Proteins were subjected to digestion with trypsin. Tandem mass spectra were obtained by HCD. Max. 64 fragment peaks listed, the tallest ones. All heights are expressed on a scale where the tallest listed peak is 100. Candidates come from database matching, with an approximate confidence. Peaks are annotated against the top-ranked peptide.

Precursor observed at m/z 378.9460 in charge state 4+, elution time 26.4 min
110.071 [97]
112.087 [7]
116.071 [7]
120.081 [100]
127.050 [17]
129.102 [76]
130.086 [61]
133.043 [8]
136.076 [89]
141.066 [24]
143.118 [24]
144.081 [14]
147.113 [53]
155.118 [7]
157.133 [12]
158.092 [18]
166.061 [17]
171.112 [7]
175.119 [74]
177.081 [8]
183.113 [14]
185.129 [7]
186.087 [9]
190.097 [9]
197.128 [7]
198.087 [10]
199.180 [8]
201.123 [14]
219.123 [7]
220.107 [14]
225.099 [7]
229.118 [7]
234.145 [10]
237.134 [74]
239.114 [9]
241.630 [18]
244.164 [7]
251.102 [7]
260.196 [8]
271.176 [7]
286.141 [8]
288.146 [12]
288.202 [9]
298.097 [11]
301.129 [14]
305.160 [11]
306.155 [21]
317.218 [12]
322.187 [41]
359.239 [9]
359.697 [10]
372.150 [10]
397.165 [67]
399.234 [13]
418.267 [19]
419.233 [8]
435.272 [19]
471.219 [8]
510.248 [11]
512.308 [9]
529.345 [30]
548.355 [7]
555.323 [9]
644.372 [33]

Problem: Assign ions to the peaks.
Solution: 147.113 [y1] | 260.196 [y2] | 317.218 [y3] | 418.267 [y4] | 555.323 [y5] | 359.697 [y6^2+] | 237.134 [b2] | 397.165 [b3] | 510.248 [b4] | 129.102 [y1-H2O] | 130.086 [y1-NH3] | 201.123 [y4-NH3^2+] | 219.123 [b2-H2O] | 286.141 [int(LGD)] | 110.071 [imm. H] | 133.043 [imm. C(cam)] | 136.076 [imm. Y]

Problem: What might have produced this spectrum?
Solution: VHC(cam)LLGDYHTGLK, 0.99

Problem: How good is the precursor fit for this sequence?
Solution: The m/z calculates to 378.9461, so the error is -0.4 ppm.

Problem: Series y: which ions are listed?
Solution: y1, y2, y3, y4, y5 and y6.

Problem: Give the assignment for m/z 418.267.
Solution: The peak at m/z 418.267 is assigned to y4, which represents the last 4 residues (TGLK), charge 1+.

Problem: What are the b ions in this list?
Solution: b2, b3 and b4.